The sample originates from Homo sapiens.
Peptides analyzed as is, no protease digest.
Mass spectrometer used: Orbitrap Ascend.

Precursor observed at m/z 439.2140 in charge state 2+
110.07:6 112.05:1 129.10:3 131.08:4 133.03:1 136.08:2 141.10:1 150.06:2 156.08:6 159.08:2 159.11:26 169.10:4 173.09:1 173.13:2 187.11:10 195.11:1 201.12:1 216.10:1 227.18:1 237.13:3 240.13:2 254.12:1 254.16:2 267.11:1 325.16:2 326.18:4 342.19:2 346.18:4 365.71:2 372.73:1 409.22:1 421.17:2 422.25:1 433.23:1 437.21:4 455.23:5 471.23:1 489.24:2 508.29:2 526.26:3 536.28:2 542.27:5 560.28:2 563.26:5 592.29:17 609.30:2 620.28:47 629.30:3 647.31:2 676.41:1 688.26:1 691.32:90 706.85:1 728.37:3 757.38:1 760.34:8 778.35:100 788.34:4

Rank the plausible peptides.
VSAGGRAEM - very high

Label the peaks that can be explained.
131.08 internal SA-CO, 150.06 y1, 159.08 internal SA, 159.11 a2, 169.10 b2-H2O, 187.11 b2, 216.10 internal SAG, 240.13 b3-H2O, 342.19 internal AGGR, 563.26 y5, 620.28 y6, 691.32 y7, 728.37 b8, 760.34 y8-H2O, 778.35 y8

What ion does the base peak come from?
m/z 778.35 is assigned as y8, that is, the last 8 residues (SAGGRAEM), charge 1+.

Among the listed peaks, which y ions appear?
y1, y5, y6, y7 and y8.